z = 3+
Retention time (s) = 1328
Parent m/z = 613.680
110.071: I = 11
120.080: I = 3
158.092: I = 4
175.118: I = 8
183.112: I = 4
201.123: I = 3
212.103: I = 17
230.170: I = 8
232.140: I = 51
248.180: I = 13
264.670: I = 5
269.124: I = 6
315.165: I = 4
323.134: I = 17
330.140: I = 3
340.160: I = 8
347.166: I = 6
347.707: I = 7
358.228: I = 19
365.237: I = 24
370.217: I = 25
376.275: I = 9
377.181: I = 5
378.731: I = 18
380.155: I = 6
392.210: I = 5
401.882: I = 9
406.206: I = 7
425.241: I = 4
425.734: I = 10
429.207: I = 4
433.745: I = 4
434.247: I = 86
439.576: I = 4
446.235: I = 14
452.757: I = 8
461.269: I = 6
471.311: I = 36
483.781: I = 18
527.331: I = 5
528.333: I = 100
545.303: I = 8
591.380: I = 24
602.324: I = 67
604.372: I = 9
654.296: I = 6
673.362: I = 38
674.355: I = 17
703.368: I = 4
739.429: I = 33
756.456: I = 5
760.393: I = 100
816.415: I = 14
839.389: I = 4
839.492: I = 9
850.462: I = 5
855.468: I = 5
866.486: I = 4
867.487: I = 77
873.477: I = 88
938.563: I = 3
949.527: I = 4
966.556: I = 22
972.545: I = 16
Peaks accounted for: y1-NH3 158.092; y1 175.118; internal LS-H2O 183.112; internal LS 201.123; internal PN 212.103; intact tag 230.170; y2 232.140; internal GPN 269.124; internal SAGV 315.165; y3-NH3 330.140; internal PNQ 340.160; y3 347.166; b1 358.228; y4-NH3 429.207; y4 446.235; b2 471.311; b3 528.333; y5 545.303; y6 602.324; y7 673.362; b5 739.429; y8 760.393; a6 839.492; b6-NH3 850.462; y9-H2O 855.468; b6 867.487; y9 873.477; a7 938.563; b7-NH3 949.527; b7 966.556; y10 972.545
Match: (+229.16)-QLGPNQVLSAGVVDGR (prob. 99%)
Elemental formula: C76[13C]4H136N23[15N]O25 | Theoretical neutral mass: 1838.0213 Da | Matched intensity: 66% | Backbone bonds with an ion: 14 of 15 | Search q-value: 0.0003 | Order not fixed by the main ion series: P4-N5

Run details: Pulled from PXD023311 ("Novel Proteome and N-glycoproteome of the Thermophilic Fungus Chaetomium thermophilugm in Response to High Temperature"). The sample was obtained from Thermochaetoides thermophila. Sample details: strain: CGMCC 3.17990; material: mycelium; medium: CCM medium; time: 3 days growth; temperature: 30, 50 and 55 °C mixed in one TMT set; fraction: 11. Enzyme: trypsin. Acquisition details: instrument Q Exactive Plus, fragmentation HCD.